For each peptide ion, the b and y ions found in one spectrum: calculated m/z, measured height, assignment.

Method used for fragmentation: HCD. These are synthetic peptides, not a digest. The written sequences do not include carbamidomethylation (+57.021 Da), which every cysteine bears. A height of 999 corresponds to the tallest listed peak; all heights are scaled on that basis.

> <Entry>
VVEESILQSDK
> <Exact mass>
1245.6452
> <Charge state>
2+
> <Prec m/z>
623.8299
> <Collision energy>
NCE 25
m=1048.516 h=999 [y(9)]
m=199.144 h=889 [b(2)]
m=590.314 h=330 [y(5)]
m=790.430 h=289 [y(7)]
m=919.473 h=288 [y(8)]
m=477.230 h=208 [y(4)]
m=349.172 h=181 [y(3)]
m=328.187 h=176 [b(3)]
m=703.398 h=116 [y(6)]
m=524.761 h=114 [y(9)++]
m=574.296 h=100 [y(10)++]
m=1147.584 h=85 [y(10)]
m=457.229 h=79 [b(4)]
m=657.345 h=45 [b(6)]
m=544.261 h=44 [b(5)]
m=147.113 h=35 [y(1)]
m=770.429 h=29 [b(7)]
m=898.488 h=16 [b(8)]
m=395.719 h=16 [y(7)++]
$$$$

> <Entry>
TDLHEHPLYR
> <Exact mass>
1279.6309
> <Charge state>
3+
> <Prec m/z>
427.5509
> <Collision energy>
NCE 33
m=548.319 h=999 [y(4)]
m=175.119 h=797 [y(1)]
m=274.663 h=651 [y(4)++]
m=476.243 h=594 [y(7)++]
m=451.266 h=500 [y(3)]
m=685.378 h=487 [y(5)]
m=338.182 h=318 [y(2)]
m=217.082 h=294 [b(2)]
m=814.421 h=291 [y(6)]
m=596.267 h=178 [b(5)]
m=590.299 h=171 [y(9)++]
m=532.785 h=149 [y(8)++]
m=467.225 h=129 [b(4)]
$$$$

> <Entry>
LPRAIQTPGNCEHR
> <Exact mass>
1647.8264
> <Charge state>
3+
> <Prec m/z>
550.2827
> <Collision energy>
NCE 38
m=869.368 h=999 [y(7)]
m=175.119 h=587 [y(1)]
m=772.315 h=562 [y(6)]
m=679.425 h=400 [b(6)]
m=551.366 h=378 [b(5)]
m=435.188 h=360 [y(7)++]
m=312.178 h=331 [y(2)]
m=438.282 h=180 [b(4)]
m=601.251 h=180 [y(4)]
m=780.473 h=156 [b(7)]
m=715.294 h=150 [y(5)]
m=768.378 h=126 [y(13)++]
m=211.144 h=100 [b(2)]
m=441.220 h=94 [y(3)]
m=340.216 h=53 [b(6)++]
m=367.245 h=49 [b(3)]
m=386.661 h=33 [y(6)++]
$$$$

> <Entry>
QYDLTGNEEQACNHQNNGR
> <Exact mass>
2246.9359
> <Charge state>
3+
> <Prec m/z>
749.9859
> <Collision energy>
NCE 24
m=814.335 h=999 [y(14)++]
m=864.859 h=897 [y(15)++]
m=978.914 h=486 [y(17)++]
m=921.395 h=191 [b(8)]
m=921.401 h=191 [y(16)++]
m=785.824 h=153 [y(13)++]
m=728.803 h=120 [y(12)++]
m=664.281 h=96 [y(11)++]
m=292.129 h=95 [b(2)]
m=407.156 h=78 [b(3)]
m=1060.446 h=70 [y(18)++]
m=599.760 h=55 [y(10)++]
m=535.731 h=53 [y(9)++]
m=588.285 h=40 [y(5)]
m=500.212 h=31 [y(8)++]
m=520.240 h=31 [b(4)]
m=460.226 h=30 [y(4)]
m=999.417 h=26 [y(8)]
m=1070.454 h=26 [y(9)]
m=621.288 h=26 [b(5)]
m=725.344 h=24 [y(6)]
m=839.387 h=22 [y(7)]
m=363.176 h=14 [y(6)++]
m=1198.513 h=14 [y(10)]
m=420.197 h=14 [y(7)++]
m=346.183 h=13 [y(3)]
m=232.140 h=10 [y(2)]
m=175.119 h=6 [y(1)]
$$$$

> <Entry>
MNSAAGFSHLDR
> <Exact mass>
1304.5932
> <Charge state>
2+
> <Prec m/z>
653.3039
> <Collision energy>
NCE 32
m=831.411 h=999 [y(7)]
m=902.448 h=922 [y(8)]
m=1060.517 h=573 [y(10)]
m=246.091 h=492 [b(2)]
m=973.485 h=363 [y(9)]
m=627.321 h=362 [y(5)]
m=175.119 h=301 [y(1)]
m=333.123 h=265 [b(3)]
m=774.389 h=221 [y(6)]
m=451.728 h=172 [y(8)++]
m=540.289 h=167 [y(4)]
m=530.762 h=157 [y(10)++]
m=1174.560 h=124 [y(11)]
m=403.230 h=117 [y(3)]
m=416.209 h=116 [y(7)++]
m=587.784 h=109 [y(11)++]
m=290.146 h=97 [y(2)]
m=487.246 h=86 [y(9)++]
m=404.160 h=48 [b(4)]
m=387.698 h=35 [y(6)++]
m=475.197 h=19 [b(5)]
m=1131.489 h=16 [b(11)]
m=1016.462 h=8 [b(10)]
m=532.218 h=6 [b(6)]
m=679.287 h=5 [b(7)]
$$$$

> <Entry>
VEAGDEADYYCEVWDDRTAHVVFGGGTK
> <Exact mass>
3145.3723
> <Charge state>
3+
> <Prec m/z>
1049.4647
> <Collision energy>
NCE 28
m=229.118 h=999 [b(2)]
m=1238.055 h=406 [y(21)++]
m=1180.542 h=394 [y(20)++]
m=1099.010 h=391 [y(19)++]
m=566.293 h=376 [y(6)]
m=1017.479 h=337 [y(18)++]
m=1273.574 h=313 [y(22)++]
m=665.362 h=309 [y(7)]
m=1459.638 h=301 [y(26)++]
m=419.225 h=248 [y(5)]
m=1424.119 h=195 [y(25)++]
m=823.408 h=174 [y(15)++]
m=300.155 h=159 [b(3)]
m=764.430 h=143 [y(8)]
m=672.855 h=133 [y(13)++]
m=1338.095 h=130 [y(23)++]
m=937.463 h=123 [y(17)++]
m=1344.702 h=106 [y(13)]
m=872.942 h=103 [y(16)++]
m=1395.609 h=92 [y(24)++]
m=472.204 h=82 [b(5)]
m=1645.808 h=77 [y(15)]
m=901.489 h=75 [y(9)]
m=730.368 h=74 [y(14)++]
m=362.203 h=72 [y(4)]
m=615.341 h=66 [y(12)++]
m=147.113 h=54 [y(1)]
m=787.310 h=41 [b(8)]
m=248.160 h=37 [y(2)]
m=601.246 h=35 [b(6)]
m=357.177 h=35 [b(4)]
m=305.182 h=31 [y(3)]
m=1073.574 h=26 [y(11)]
m=672.284 h=26 [b(7)]
m=972.526 h=25 [y(10)]
m=1744.877 h=21 [y(16)]
m=1393.095 h=19 [b(24)++]
m=451.248 h=16 [y(9)++]
$$$$

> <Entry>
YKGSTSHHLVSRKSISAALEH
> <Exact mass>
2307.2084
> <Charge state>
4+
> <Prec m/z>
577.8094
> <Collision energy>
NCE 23
m=673.024 h=999 [y(19)+++]
m=156.077 h=189 [y(1)]
m=718.387 h=134 [b(20)+++]
m=292.166 h=126 [b(2)]
m=516.627 h=124 [y(14)+++]
m=705.907 h=88 [y(13)++]
m=649.365 h=84 [y(12)++]
m=449.712 h=66 [b(8)++]
m=715.722 h=62 [y(20)+++]
m=506.254 h=60 [b(9)++]
m=654.017 h=37 [y(18)+++]
m=761.358 h=37 [b(7)]
m=562.313 h=30 [y(15)+++]
m=774.436 h=28 [y(14)++]
m=675.373 h=25 [b(19)+++]
m=285.119 h=20 [y(2)]
m=540.278 h=16 [y(5)]
m=381.182 h=13 [b(7)++]
m=625.006 h=13 [y(17)+++]
m=599.831 h=12 [y(11)++]
m=627.310 h=12 [y(6)]
m=637.678 h=10 [b(18)+++]
$$$$